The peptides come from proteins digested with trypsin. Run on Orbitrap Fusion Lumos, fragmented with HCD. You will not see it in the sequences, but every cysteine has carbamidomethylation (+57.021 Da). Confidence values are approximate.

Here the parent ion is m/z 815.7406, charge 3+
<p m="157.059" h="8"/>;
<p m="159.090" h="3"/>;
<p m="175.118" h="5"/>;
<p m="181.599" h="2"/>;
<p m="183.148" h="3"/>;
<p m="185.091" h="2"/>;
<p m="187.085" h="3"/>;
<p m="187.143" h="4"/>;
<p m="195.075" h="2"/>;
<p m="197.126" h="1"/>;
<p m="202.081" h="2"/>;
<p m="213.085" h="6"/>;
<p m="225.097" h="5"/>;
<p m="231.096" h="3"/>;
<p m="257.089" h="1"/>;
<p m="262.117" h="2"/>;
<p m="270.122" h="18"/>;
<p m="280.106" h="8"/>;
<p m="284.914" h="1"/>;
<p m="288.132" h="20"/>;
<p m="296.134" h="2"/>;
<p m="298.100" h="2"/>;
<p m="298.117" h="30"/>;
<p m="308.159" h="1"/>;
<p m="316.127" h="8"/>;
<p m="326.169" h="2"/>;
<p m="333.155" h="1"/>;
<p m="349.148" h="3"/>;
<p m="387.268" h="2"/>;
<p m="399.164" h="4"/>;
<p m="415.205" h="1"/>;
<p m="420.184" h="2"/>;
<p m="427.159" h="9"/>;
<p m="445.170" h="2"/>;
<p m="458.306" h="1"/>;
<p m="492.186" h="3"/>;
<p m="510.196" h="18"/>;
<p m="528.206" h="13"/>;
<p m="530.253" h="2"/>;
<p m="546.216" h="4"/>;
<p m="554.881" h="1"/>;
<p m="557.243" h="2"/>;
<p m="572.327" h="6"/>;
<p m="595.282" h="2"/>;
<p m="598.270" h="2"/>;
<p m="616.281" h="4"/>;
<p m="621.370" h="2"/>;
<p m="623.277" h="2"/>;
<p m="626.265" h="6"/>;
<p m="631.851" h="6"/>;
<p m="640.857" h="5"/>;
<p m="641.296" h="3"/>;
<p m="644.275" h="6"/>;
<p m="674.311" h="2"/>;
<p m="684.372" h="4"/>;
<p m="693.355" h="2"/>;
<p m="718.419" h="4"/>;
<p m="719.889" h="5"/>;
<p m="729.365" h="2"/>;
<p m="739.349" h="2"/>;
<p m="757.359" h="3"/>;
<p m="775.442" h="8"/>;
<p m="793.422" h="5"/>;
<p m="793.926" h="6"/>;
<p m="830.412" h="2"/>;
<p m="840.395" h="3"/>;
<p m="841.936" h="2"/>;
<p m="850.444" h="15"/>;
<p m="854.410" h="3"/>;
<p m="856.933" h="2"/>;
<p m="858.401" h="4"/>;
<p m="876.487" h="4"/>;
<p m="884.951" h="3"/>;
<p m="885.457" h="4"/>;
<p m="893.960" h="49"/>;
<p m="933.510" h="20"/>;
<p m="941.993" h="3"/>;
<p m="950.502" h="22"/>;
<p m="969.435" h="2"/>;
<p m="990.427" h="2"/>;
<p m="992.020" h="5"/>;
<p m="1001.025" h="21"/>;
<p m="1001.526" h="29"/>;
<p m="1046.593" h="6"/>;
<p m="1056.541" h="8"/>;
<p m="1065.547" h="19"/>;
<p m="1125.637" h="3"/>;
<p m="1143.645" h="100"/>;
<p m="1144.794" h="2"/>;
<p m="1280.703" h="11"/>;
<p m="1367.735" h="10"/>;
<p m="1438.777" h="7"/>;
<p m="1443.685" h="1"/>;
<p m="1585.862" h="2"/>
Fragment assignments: y11 at 1143.65 | y17++ at 893.96 | b2-H2O at 298.12 | y19++ M+1 at 1001.53 | y18++ at 950.50 | y19++ at 1001.03 | a2 at 288.13 | y9 at 933.51 | y20++ at 1065.55 | y16++ at 850.44 | b4-H2O at 528.21 | y12 at 1280.70 | y13 at 1367.74 | b3-H2O at 427.16 | b2 at 316.13 | y7 at 775.44 | y20-H2O++ at 1056.54 | y14 at 1438.78 | y10 at 1046.59 | y12-H2O++ at 631.85 | y11++ at 572.33 | y15++ M+1 at 793.93 | internal ET-H2O at 213.09 | internal SH at 225.10 | y12++ at 640.86 | y14++ at 719.89 | y15++ at 793.42 | y1 at 175.12 | y19-H2O++ at 992.02 | y13++ at 684.37 | y17-H2O++ M+1 at 885.46 | y8 at 876.49 | b4 at 546.22 | y6 at 718.42 | internal SNF at 349.15 | y11-H2O at 1125.64 | imm W at 159.09 | y17-H2O++ at 884.95 | internal ET at 231.10 | y18-NH3++ at 941.99 | b3 at 445.17 | internal ASH at 296.13 | y3 at 387.27 | y16-NH3++ at 841.94 | internal NF at 262.12 | internal SN at 202.08 | internal SNFA at 420.18 | y5 at 621.37 | internal NFA at 333.16 | y4 at 458.31
Best candidate: EWETLSNFASHPIGTGPYAVIR (confidence 99%)
Mods: none
Molecular formula: C112H165N29O33
Intensity explained: 78%
Cleavages seen: 19 of 21
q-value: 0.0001
Precursor neutral mass: 2444.200 Da